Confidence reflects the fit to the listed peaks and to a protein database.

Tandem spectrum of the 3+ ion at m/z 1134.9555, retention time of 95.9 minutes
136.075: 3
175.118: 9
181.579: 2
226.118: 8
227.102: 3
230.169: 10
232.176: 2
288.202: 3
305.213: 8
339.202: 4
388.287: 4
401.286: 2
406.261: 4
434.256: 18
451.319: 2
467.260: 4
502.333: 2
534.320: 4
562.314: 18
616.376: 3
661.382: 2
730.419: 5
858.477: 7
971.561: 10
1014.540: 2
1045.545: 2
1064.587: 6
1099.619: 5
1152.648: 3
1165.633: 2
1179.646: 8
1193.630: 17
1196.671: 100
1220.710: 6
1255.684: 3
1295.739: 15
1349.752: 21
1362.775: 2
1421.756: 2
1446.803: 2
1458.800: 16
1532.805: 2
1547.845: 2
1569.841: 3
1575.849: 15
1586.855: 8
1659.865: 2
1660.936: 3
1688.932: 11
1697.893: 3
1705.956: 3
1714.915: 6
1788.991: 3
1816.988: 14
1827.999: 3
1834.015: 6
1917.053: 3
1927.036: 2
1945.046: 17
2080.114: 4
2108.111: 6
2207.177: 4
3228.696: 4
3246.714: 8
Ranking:
- (tmtpro)-EQPEK(tmtpro)EPELQQYVPQLQNNTILR (confidence 0.99)
Monoisotopic mass: 3401.8440 Da
Precursor error: +0.2 ppm
Share of listed intensity explained: 83%
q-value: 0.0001
Measured neutral mass: 3401.845 Da
Residues whose order the peaks leave open: P3-K5
Peak annotations: [(175.118, "y1"), (288.202, "y2"), (401.286, "y3"), (502.333, "y4"), (616.376, "y5"), (730.419, "y6"), (858.477, "y7"), (971.561, "y8"), (1099.619, "y9"), (1196.671, "y10"), (1295.739, "y11"), (1458.800, "y12"), (1586.855, "y13"), (1714.915, "y14"), (1827.999, "y15"), (434.256, "b1"), (562.314, "b2"), (1220.710, "b5"), (1349.752, "b6"), (1446.803, "b7"), (1575.849, "b8"), (1688.932, "b9"), (1816.988, "b10"), (1945.046, "b11"), (2108.111, "b12"), (2207.177, "b13"), (1179.646, "y10-NH3"), (1569.841, "y13-NH3"), (1697.893, "y14-NH3"), (1927.036, "b11-H2O"), (1045.545, "b12-H2O 2+"), (406.261, "a1"), (534.320, "a2"), (1547.845, "a8"), (1660.936, "a9"), (1788.991, "a10"), (1917.053, "a11"), (2080.114, "a12"), (226.118, "internal-QP"), (227.102, "internal-PE"), (339.202, "internal-PQL"), (467.260, "internal-PQLQ"), (1014.540, "internal-PEK(tmtpro)EPE"), (136.075, "immonium Y"), (305.213, "whole tag")]

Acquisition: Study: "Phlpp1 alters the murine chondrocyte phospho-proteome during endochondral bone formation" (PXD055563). The sample was obtained from Mus musculus. Sample details: material: chondrocytes; extract: total protein (unenriched); fraction: 11. The digestion used trypsin. The spectra were recorded on Orbitrap Fusion Lumos.